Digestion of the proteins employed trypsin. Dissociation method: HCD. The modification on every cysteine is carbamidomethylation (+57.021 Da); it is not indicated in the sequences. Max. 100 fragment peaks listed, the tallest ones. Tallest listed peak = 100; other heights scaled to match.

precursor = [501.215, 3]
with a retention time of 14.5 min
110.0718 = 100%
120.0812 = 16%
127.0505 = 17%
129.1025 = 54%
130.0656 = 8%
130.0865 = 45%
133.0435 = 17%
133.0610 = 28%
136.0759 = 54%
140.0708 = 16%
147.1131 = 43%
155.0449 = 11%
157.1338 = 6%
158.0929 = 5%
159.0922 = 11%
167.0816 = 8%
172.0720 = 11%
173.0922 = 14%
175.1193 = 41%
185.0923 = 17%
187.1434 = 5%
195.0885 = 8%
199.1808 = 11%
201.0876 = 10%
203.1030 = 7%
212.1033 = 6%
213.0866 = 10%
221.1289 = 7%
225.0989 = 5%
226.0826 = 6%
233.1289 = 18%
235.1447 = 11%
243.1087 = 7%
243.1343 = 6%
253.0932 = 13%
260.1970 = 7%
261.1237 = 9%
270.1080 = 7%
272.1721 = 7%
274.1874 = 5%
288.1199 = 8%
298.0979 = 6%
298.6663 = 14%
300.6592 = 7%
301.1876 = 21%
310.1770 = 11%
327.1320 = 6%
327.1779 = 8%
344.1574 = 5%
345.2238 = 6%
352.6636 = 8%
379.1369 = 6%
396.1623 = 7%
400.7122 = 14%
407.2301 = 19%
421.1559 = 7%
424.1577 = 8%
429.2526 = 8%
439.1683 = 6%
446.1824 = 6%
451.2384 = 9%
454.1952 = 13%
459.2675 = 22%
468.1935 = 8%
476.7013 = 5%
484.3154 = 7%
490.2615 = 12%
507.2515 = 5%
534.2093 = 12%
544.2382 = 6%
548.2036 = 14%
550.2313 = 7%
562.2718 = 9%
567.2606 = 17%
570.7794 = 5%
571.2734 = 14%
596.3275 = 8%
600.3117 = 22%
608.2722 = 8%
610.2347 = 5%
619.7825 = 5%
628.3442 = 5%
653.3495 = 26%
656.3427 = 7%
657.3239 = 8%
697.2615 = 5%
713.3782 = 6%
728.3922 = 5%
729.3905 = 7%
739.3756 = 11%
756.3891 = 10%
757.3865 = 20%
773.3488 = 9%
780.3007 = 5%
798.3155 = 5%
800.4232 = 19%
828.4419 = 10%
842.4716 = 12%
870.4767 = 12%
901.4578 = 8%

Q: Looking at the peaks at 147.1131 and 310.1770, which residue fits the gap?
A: Here the gap is 163.0639, a match for tyrosine (Y) with its residue mass of 163.0633.

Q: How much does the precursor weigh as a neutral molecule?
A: 1500.623 Da [(m/z − 1.00728) × 3].

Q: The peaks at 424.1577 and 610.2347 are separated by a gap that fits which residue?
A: The interval measures 186.0770 and matches tryptophan (W), residue mass 186.0793.

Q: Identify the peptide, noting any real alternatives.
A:
#1 GNDHWSTHCPYK [99%]

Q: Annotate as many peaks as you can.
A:
147.1131  y_1 +K
310.1770  y_2 +Y
407.2301  y_3 +P
567.2606  y_4 +C
352.6636  y_5++ +H
608.2722  y_9++
172.0720  b_2 +GN
424.1577  b_4 +DH
610.2347  b_5 +W
798.3155  b_7 +ST
468.1935  b_8++ +H
548.2036  b_9++ +C
129.1025  y_1-H2O
130.0865  y_1-NH3
550.2313  y_4-NH3
155.0449  b_2-NH3
780.3007  b_7-H2O
396.1623  a_4
421.1559  internal CPY
110.0718  imm. H
133.0435  imm. C(cam)
136.0759  imm. Y
159.0922  imm. W
Probably co-isolated: ETNQETFGHNAVR/3 at m/z 501.57, with y_1 175.1193, y_2 274.1874, y_3 345.2238, y_4 459.2675, y_5 596.3275, y_6 653.3495, y_7 800.4232